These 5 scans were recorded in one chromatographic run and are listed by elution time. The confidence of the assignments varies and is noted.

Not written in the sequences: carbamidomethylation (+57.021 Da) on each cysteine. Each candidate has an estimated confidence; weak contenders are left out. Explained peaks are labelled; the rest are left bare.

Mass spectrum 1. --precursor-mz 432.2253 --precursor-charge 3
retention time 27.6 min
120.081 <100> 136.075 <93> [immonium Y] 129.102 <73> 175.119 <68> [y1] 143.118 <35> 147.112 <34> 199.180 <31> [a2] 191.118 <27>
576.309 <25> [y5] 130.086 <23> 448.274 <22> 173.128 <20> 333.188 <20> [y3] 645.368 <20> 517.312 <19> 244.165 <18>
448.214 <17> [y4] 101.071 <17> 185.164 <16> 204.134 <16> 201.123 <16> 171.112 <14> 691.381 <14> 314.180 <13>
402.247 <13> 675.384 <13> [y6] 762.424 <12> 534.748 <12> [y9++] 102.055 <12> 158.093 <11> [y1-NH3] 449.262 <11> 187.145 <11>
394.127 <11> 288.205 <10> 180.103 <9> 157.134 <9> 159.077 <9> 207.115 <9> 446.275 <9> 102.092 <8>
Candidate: LIN[Deamidated]DYVKN[Deamidated]GTR [high]
PTMs: deamidation on N3 and deamidation on N8 | Elemental formula: C56H91N15O20 | Organism: Homo sapiens

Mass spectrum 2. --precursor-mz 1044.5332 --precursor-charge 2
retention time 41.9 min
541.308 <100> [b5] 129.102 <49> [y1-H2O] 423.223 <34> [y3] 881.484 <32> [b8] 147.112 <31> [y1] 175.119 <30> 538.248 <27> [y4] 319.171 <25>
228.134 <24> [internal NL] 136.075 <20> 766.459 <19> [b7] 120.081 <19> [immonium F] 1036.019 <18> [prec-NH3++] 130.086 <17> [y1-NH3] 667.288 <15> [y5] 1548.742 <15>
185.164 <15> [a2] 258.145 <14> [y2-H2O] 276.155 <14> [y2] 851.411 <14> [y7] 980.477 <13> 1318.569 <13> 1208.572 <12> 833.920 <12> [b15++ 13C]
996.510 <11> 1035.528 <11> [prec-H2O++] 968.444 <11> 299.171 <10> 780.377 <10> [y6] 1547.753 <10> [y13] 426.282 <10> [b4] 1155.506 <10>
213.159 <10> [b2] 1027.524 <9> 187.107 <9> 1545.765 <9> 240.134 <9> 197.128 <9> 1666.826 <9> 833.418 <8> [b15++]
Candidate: LVGRDPKN[Deamidated]NLEALEDFEK [high] or LVGRDPKNN[Deamidated]LEALEDFEK [very low]
PTMs: deamidation on N8 | Elemental formula: C91H146N24O32 | Organism: Homo sapiens

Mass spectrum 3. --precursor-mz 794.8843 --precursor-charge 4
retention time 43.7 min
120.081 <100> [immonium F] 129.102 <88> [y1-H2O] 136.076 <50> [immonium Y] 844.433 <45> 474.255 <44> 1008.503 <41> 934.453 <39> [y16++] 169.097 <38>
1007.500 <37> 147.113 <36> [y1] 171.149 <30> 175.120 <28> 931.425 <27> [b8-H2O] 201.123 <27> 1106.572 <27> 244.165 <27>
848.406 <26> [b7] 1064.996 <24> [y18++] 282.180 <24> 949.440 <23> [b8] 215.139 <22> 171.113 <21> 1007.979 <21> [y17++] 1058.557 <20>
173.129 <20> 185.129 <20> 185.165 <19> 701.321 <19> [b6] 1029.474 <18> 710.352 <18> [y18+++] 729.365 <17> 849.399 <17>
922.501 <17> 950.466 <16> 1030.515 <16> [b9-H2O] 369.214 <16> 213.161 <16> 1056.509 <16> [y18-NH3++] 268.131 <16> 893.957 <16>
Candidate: LYHSEAFTVNFGDTEEAKKQIN[Deamidated]DYVEK [very low] or LYHSEAFTVNFGDTEEAKKQ[Deamidated]INDYVEK [very low] or LYHSEAFTVNFGDTEEAKKQINDYVEK picked at isotope +1 [very low] or LYHSEAFTVN[Deamidated]FGDTEEAKKQINDYVEK [very low]

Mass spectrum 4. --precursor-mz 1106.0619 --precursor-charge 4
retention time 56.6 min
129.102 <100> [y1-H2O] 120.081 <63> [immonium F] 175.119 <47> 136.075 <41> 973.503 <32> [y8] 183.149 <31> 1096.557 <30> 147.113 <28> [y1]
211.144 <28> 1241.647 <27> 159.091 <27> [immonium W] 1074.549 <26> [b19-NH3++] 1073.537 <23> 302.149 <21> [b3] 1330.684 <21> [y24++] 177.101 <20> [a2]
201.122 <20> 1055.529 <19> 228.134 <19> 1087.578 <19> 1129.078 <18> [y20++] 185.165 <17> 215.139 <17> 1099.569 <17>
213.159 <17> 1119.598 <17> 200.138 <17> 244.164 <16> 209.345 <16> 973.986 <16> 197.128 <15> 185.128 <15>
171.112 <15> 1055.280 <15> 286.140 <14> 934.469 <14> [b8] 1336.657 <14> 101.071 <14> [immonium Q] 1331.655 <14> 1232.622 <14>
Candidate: GFPIKEDFLEQSEQLFGAKPVSLTGKQ[Deamidated]EDDLANIN[Deamidated]QWVK [very low] or GFPIKEDFLEQSEQLFGAKPVSLTGKQ[Deamidated]EDDLAN[Deamidated]INQWVK [very low] or GFPIKEDFLEQSEQLFGAKPVSLTGKQEDDLAN[Deamidated]IN[Deamidated]QWVK [very low] or GFPIKEDFLEQSEQLFGAKPVSLTGKQ[Deamidated]EDDLANINQ[Deamidated]WVK [very low]

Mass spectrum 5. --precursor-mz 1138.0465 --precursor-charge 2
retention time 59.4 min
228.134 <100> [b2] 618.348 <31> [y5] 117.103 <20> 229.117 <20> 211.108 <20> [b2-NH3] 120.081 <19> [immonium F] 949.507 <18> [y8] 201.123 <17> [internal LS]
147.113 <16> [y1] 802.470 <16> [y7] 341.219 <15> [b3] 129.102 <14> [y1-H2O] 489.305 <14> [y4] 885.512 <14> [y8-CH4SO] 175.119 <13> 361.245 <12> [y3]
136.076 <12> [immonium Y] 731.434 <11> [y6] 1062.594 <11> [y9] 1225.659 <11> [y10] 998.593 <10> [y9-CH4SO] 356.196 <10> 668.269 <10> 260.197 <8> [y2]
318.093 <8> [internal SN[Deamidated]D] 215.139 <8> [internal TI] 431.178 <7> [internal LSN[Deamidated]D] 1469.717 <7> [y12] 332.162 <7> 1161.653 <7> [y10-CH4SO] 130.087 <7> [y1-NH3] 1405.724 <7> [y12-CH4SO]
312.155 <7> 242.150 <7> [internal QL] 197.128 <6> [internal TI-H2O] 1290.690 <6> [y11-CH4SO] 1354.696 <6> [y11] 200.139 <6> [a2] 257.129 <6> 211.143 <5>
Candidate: VQLSN[Deamidated]DFDEYIM[Oxidation]AIEQTIK picked at isotope +1 [high]
PTMs: deamidation on N5 and oxidation on M12 | Elemental formula: C100H156N22O36S | Organism: Homo sapiens

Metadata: The material is from Homo sapiens. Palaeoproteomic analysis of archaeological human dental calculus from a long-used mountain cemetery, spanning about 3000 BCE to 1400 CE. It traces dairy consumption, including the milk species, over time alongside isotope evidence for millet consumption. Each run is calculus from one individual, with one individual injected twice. Recorded for this sample: material: dental calculus; extract: EDTA demineralization, FASP tryptic digest. Protease: trypsin. Data were collected on Q Exactive HF.